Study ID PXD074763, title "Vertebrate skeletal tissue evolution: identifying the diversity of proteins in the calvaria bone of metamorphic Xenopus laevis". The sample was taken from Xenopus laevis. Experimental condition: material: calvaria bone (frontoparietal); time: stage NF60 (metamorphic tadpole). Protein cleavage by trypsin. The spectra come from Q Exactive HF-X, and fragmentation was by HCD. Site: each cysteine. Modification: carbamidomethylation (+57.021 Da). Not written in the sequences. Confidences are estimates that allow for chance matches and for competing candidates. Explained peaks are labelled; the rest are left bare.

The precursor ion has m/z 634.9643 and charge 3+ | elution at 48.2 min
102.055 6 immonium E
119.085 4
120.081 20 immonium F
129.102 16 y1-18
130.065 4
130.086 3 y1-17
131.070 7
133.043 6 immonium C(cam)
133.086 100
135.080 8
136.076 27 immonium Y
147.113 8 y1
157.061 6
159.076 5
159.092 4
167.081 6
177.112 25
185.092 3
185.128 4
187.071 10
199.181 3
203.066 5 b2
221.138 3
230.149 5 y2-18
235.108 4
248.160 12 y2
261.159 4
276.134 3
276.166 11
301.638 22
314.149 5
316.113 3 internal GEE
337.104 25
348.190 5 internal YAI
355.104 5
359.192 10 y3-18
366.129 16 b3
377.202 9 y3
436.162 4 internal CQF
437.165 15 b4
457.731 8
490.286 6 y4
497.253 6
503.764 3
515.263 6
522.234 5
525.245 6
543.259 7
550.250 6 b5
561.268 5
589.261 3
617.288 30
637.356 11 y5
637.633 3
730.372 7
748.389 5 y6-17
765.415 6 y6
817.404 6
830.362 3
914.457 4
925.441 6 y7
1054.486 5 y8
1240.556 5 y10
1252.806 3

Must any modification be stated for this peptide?
No reportable modification.

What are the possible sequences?
SDYAILGEECQFIETK - confident, 99%

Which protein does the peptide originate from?
T-kininogen 1 isoform X1 (kng1.S, A0A8J1KTU5), residues 322 to 337.

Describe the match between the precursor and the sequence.
Taking 634.9645 as the calculated m/z, the error equals -0.3 ppm.